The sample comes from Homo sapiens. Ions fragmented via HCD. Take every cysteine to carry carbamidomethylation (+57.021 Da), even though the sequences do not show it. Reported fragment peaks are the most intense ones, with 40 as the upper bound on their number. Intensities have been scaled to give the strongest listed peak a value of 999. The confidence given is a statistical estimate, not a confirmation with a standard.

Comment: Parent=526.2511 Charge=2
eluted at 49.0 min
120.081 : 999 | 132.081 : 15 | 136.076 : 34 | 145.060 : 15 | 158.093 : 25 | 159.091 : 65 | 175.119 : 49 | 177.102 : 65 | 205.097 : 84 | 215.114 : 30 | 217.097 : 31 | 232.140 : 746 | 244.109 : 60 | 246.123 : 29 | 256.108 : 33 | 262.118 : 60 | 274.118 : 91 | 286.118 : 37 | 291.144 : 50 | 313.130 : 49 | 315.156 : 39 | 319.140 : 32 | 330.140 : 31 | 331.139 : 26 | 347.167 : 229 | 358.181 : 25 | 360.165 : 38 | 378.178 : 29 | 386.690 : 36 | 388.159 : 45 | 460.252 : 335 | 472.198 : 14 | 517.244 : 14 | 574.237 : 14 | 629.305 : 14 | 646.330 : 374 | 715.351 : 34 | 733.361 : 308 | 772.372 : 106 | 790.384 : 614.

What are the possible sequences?
#1 GGFGSWLDGR (99%)

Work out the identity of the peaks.
175.119 y1, 232.140 y2, 347.167 y3, 460.252 y4, 646.330 y5, 733.361 y6, 790.384 y7, 262.118 b3, 319.140 b4, 158.093 y1-NH3, 215.114 y2-NH3, 330.140 y3-NH3, 629.305 y5-NH3, 315.156 y5-NH3++, 715.351 y6-H2O, 358.181 y6-H2O++, 772.372 y7-H2O, 386.690 y7-H2O++, 244.109 b3-H2O, 388.159 b5-H2O, 574.237 b6-H2O, 291.144 a4, 517.244 precursor-H2O++, 145.060 internal GS, 177.102 internal GF-CO, 205.097 internal GF, 246.123 internal SW-CO, 256.108 internal SW-H2O, 274.118 internal SW, 313.130 internal GSW-H2O, 331.139 internal GSW, 120.081 F immonium, 159.091 W immonium

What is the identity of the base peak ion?
m/z 120.081 = F immonium; the immonium ion of phenylalanine.